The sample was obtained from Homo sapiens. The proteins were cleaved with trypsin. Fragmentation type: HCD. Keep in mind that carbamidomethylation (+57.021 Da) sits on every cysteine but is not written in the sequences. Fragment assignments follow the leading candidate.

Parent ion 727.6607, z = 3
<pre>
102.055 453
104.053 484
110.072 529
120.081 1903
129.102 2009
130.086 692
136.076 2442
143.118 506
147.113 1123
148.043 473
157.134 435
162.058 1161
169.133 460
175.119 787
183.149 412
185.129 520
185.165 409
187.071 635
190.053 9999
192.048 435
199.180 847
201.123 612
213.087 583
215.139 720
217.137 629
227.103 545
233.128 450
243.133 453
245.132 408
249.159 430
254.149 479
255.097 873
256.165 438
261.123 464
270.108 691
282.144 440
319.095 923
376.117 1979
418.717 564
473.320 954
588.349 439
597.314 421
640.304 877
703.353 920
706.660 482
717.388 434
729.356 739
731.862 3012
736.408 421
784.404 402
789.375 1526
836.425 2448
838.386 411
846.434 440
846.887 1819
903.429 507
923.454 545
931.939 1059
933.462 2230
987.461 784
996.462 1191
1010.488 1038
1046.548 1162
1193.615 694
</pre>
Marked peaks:
  147.11 y(1)
  473.32 y(4)
  588.35 y(5)
  717.39 y(6)
  846.43 y(7)
  933.46 y(8)
  1046.55 y(9)
  1193.62 y(10)
  597.31 y(10) 2+
  703.35 y(12) 2+
  731.86 y(13) 2+
  789.38 y(14) 2+
  846.89 y(15) 2+
  903.43 y(16) 2+
  931.94 y(17) 2+
  996.46 y(18) 2+
  190.05 b(1)
  319.10 b(2)
  376.12 b(3)
  129.10 y(1)-H2O
  130.09 y(1)-NH3
  987.46 y(18)-H2O 2+
  255.10 b(2)-CH4SO
  162.06 a(1)
  187.07 internal EG
  201.12 internal LS
  213.09 internal PD
  270.11 internal DGP
  102.06 E immonium
  104.05 M immonium
  120.08 F immonium
Putative peptide: [+42.0106]-M[+15.9949]EGLDDGPDFLSEEDRGLK [99%]
Molecular formula: C91H141N23O37S; Matched intensity: 66%; Bond coverage: 15 of 18